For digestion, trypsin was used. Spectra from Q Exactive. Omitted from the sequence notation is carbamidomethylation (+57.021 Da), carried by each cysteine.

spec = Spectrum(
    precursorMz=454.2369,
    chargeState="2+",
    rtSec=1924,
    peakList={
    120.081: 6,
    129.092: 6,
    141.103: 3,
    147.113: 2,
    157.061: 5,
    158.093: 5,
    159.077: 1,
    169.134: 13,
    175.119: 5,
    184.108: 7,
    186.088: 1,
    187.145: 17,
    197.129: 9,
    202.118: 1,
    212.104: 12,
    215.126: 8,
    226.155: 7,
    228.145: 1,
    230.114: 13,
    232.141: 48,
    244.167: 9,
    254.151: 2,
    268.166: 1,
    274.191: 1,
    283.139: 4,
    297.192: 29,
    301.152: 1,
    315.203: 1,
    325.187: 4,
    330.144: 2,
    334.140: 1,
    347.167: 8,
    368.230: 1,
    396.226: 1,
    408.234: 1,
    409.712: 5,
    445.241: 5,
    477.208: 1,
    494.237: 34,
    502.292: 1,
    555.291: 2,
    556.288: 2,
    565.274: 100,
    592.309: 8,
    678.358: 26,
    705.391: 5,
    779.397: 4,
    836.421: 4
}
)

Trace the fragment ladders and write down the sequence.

The neutral mass is 906.459 Da for the 2+ precursor at m/z 454.2369.

Starting from water plus a proton (19.018), the y series reads from the C-terminus:
y1 175.119: +156.101 = R
y2 232.141: +57.022 = G
y3 347.167: +115.026 = D
y4 494.237: +147.070 = F
y5 565.274: +71.037 = A
y6 678.358: +113.084 = L/I
y8 836.421: +158.063 = a gap that fits A + S, or G + T (order open)
From: last y ion; to: whole peptide (MH+); difference: 71.05 = A

Result: A<gap 158.063>LAFDGR, incomplete where a mass is shown. L is written for L/I.

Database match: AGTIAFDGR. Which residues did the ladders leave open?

Gap 158.063 -> GT (158.069)
The whole peptide comes to 906.456 Da, against 906.459 measured.

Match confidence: near certain, 99%
Annotation: {"y5+": 565.274, "y2+": 232.141, "y4+": 494.237, "y6+": 678.358, "b3+": 230.114, "b3-H2O+": 212.104, "y3+": 347.167, "imm. F": 120.081, "y1+": 175.119, "y8-H2O++": 409.712, "y1-NH3+": 158.093, "b4-H2O+": 325.187, "y5++": 283.139, "y8+": 836.421, "y3-NH3+": 330.144, "int(AFD)": 334.140, "int(GT)": 159.077, "a3+": 202.118, "b5-H2O+": 396.226, "y4-NH3+": 477.208}